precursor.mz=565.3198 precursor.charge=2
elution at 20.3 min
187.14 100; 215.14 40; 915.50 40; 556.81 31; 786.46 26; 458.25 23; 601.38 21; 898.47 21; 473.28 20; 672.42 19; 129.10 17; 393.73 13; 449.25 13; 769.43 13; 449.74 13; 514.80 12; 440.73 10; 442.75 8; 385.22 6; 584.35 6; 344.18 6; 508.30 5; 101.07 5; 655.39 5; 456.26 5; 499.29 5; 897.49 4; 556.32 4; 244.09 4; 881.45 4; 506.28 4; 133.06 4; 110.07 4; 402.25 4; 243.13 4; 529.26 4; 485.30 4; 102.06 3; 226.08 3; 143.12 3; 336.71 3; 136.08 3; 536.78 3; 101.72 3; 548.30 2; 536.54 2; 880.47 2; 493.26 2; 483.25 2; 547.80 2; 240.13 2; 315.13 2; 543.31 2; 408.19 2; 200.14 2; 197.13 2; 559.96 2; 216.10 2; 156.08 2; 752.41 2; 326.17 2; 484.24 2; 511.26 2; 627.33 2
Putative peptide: TLENAKARLN
ID confidence: 99%
Alternative assignments: nothing close
Modified residues: none; Molecular formula: C47H84N16O16; Monoisotopic mass: 1128.6251 Da; Precursor mass error: -0.1 ppm; Share of listed intensity explained: 85%; Protein's organism: Homo sapiens; Peptide ends: one end was not made by the enzyme; Order not shown by the fragments: none
Peak identities: 102.06 = imm(E); 133.06 = y1; 187.14 = a2; 197.13 = b2-H2O; 200.14 = AK internal; 215.14 = b2; 216.10 = EN-CO internal; 226.08 = EN-H2O internal; 243.13 = LE internal; 244.09 = EN internal; 315.13 = ENA internal; 326.17 = b3-H2O; 336.71 = y6++; 344.18 = b3; 385.22 = y3-NH3; 393.73 = y7++; 402.25 = y3; 442.75 = b8++; 449.25 = y8-H2O++; 449.74 = y8-NH3++; 456.26 = y4-NH3; 458.25 = y8++; 473.28 = y4; 499.29 = b9++; 506.28 = y9-NH3++; 511.26 = b5-H2O; 514.80 = y9++; 529.26 = b5; 556.32 = precursor-H2O++; 556.81 = precursor-NH3++; 584.35 = y5-NH3; 601.38 = y5; 655.39 = y6-NH3; 672.42 = y6; 769.43 = y7-NH3; 786.46 = y7; 897.49 = y8-H2O; 898.47 = y8-NH3; 915.50 = y8

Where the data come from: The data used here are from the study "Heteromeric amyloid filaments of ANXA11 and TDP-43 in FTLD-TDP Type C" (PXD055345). In terms of species, the sample is from Homo sapiens. The peptides come from proteins digested with chymotrypsin. Data were collected with HCD fragmentation on Q Exactive Plus.